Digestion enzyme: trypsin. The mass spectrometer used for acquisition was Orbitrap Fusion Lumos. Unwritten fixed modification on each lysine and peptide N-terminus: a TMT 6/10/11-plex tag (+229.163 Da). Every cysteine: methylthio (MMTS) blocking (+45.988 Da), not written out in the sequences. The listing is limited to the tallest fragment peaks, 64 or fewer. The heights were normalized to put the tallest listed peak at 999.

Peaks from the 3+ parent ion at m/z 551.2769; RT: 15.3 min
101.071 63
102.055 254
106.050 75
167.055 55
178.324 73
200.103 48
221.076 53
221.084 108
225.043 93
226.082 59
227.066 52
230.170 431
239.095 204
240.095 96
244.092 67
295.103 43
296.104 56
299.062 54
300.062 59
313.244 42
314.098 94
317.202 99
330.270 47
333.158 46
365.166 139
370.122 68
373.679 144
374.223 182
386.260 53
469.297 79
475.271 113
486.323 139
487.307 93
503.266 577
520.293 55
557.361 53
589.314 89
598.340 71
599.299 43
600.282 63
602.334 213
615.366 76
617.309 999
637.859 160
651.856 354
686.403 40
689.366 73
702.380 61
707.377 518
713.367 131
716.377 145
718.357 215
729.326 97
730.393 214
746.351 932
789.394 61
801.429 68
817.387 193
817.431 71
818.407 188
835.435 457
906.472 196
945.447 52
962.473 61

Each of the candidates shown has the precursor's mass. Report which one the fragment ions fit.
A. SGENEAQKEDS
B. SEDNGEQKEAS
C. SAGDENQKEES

Chosen: A (SGENEAQKEDS). Ion types: b and y; matched: 14 for A, 2 for B and 2 for C.

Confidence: 99%
Explained peaks:
mz,ion
101.071,imm(Q)
102.055,imm(E)
106.050,y1
200.103,int. AQ
221.076,y2
226.082,int. EN-H2O
230.170,cleaved tag
244.092,int. EN
317.202,b1
374.223,b2
469.297,int. KE-H2O
475.271,a3
486.323,int. QK
487.307,int. KE
503.266,b3
557.361,int. AQK
589.314,a4
599.299,b4-H2O
600.282,b4-NH3
602.334,int. KED
615.366,int. QKE
617.309,b4
651.856,b8(2+)
686.403,int. EAQK
689.366,y4-H2O
707.377,y4
716.377,b9(2+)
718.357,a5
729.326,b5-NH3
730.393,int. QKED
746.351,b5
789.394,a6
817.387,b6
817.431,y5-H2O
818.407,y5-NH3
835.435,y5
906.472,y6
945.447,b7